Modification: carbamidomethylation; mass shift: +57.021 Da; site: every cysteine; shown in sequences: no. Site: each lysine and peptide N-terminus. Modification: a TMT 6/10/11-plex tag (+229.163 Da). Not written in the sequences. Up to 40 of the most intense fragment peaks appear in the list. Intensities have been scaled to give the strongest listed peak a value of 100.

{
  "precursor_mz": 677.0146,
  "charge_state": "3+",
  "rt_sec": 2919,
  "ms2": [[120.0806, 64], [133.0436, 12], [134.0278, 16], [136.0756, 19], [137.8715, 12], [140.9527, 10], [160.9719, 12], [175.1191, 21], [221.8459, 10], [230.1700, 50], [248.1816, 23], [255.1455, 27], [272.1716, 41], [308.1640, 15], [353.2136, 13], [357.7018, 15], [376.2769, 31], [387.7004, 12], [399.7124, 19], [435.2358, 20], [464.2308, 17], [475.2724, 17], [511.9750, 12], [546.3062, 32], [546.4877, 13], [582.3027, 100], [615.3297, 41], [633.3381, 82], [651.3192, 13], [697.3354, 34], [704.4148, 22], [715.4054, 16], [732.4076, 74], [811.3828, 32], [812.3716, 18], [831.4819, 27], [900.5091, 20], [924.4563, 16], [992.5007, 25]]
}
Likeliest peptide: SGTASVVCLLN(+0.98)N(+0.98)FYPR 40%; or SGTASVVCLLNN(+0.98)FYPR isolated at M+1 30%; or something else 30%
A deamidated peptide is hard to tell from a heavier isotope of the unmodified one.
Explained peaks (top candidate): immonium F at 120.0806 | immonium C(cam) at 133.0436 | immonium Y at 136.0756 | y1 at 175.1191 | whole tag at 230.1700 | y2-NH3 at 255.1455 | y2 at 272.1716 | y3 at 435.2358 | b3 at 475.2724 | b4 at 546.3062 | y4 at 582.3027 | b5-H2O at 615.3297 | b5 at 633.3381 | y5 at 697.3354 | a6 at 704.4148 | b6 at 732.4076 | y6 at 812.3716 | b7 at 831.4819

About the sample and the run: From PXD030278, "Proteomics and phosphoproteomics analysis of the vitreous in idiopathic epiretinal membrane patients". Biological source: Homo sapiens. Vitreous lysed with protease and phosphatase inhibitors, acetone-precipitated, trypsin-digested, TMT-labelled, high-pH RP fractionated into 9 fractions, IMAC phosphopeptide enrichment; nanoLC-MS/MS on Orbitrap Exploris 480 with FAIMS, DDA HCD. Sample details: material: vitreous humor. The digesting enzyme was trypsin. The fragmentation method was HCD, and the measurements were made on Orbitrap Exploris 480.